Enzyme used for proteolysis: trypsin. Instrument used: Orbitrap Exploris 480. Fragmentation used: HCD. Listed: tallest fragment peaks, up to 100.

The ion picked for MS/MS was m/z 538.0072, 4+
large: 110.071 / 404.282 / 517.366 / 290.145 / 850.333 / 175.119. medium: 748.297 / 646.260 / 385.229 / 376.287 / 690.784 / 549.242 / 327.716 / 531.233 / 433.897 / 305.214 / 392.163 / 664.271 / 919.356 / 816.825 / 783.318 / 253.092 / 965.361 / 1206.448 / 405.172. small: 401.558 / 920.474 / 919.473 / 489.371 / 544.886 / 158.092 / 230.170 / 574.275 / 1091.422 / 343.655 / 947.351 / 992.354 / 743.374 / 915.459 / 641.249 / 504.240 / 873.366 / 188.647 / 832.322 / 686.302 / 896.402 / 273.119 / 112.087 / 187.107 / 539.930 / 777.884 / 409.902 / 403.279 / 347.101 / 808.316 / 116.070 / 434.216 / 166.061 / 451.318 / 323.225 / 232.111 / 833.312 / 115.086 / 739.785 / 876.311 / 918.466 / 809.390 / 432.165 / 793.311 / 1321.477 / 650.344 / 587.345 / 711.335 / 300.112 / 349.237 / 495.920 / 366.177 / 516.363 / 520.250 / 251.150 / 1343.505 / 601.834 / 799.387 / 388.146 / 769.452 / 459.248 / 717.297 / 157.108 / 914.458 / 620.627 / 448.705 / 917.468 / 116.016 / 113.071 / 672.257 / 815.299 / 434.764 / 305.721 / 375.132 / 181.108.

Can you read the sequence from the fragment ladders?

At charge 4+, a precursor m/z of 538.0072 gives a neutral mass of 2148.000 Da.

y ladder as read from the C-terminus, with water plus a proton (19.018) as the base:
y1 175.119: +156.101 = R
y2 290.145: +115.026 = D
y3 405.172: +115.027 = perhaps D
y4 504.240: +99.068 = V
y5 664.271: +160.031 = C(+57.02)
y6 793.311: +129.040 = E
y7 850.333: +57.022 = G
y8 965.361: +115.028 = perhaps D
Beyond the last y ion, up to the whole peptide (MH+): 1183.65 = a gap, not read here

Stepping through the b ions from the N-terminus, beginning from a proton (1.007):
b1 404.282: +403.275 = V with the terminal +304.21
b2 517.366: +113.084 = L/I
b4 769.452: +252.086 = a gap consistent with D + H

Between the cleavages of b 769.452 and y 965.361, by the precursor mass: 415.20 = a gap, not read here

Result: [TMTpro]-VL(252.086 Da)(415.20 Da)(115.028 Da)GEC[Carbamidomethyl]V(115.027 Da)DR, incomplete where a mass is shown. L is written for L/I.

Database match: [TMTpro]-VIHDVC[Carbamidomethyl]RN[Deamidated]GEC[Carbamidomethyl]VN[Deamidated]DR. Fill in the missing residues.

- HD: calculated 252.086, observed 252.086
- VC[Carbamidomethyl]R: calculated 415.200, observed 415.20
- N[Deamidated]: calculated 115.027, observed 115.028
- N[Deamidated]: calculated 115.027, observed 115.027
Its calculated mass is 2148.001 Da, and the precursor gives 2148.000.

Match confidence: firm, 99%
Peak labels: 110.071: immonium H, 404.282: b1, 517.366: b2, 290.145: y2, 850.333: y7, 175.119: y1, 748.297: y12++, 646.260: y5-H2O, 385.229: b4++, 376.287: a1, 690.784: y11++, 327.716: b3++, 531.233: int DVC[Carbamidomethyl]R, 433.897: b8+++, 305.214: cleaved tag, 664.271: y5, 816.825: y13++, 253.092: int HD, 965.361: y8, 405.172: y3, 489.371: a2, 544.886: y13+++, 158.092: y1-NH3, 947.351: y8-H2O, 743.374: b10++, 641.249: y10++, 504.240: y4, 873.366: y14++, 832.322: y7-H2O, 273.119: y2-NH3, 112.087: immonium R-NH3, 347.101: int GEC[Carbamidomethyl], 808.316: y13-NH3++, 833.312: y7-NH3, 739.785: y12-NH3++, 432.165: int C[Carbamidomethyl]RN[Deamidated], 793.311: y6, 650.344: b8++, 495.920: b10+++, 366.177: int IHD, 251.150: int IH, 388.146: y3-NH3, 769.452: b4, 157.108: y1-H2O, 620.627: b13+++, 434.764: b5++, 375.132: int DVC[Carbamidomethyl]